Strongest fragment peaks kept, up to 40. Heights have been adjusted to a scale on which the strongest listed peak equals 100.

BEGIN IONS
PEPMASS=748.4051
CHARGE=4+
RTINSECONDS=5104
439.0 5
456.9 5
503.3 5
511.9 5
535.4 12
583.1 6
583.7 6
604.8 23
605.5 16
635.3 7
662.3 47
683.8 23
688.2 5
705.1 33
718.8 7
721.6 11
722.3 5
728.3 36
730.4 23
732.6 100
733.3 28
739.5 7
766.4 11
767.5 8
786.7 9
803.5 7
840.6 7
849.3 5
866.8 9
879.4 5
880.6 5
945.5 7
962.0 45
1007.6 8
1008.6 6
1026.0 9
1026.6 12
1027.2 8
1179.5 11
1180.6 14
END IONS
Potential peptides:
1. (+229.16)-VIM(+15.99)VDHEGNK(+229.16)VDGDQIMYIIAR (prob. 99%)
PTMs: a TMT 6/10/11-plex tag on the N-terminus, oxidation on M3 and a TMT 6/10/11-plex tag on K10
Molecular formula: C125[13C]8H218N32[15N]2O39S2
Precursor mass error: +4.7 ppm
Taxon: Escherichia coli
Neutral mass: 2989.591 Da
Peak assignments: 535.4 b7++, 604.8 b12+++, 635.3 y5, 662.3 b14+++, 705.1 b15+++, 730.4 y17+++, 766.4 y6, 803.5 b5, 866.8 y13-H2O++, 879.4 y7, 962.0 y15++, 1007.6 y8, 1026.0 y16++, 1179.5 y10

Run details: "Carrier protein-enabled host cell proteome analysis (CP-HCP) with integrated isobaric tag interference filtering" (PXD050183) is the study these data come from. The sample originates from Escherichia coli. The sample: strain: DH5-alpha; material: cell lysate digest; medium: LB broth. Digestion was done with trypsin. Mass spectrometer: Orbitrap Fusion. Fragmentation method: CID. Fragment m/z values are accurate only to about 0.5.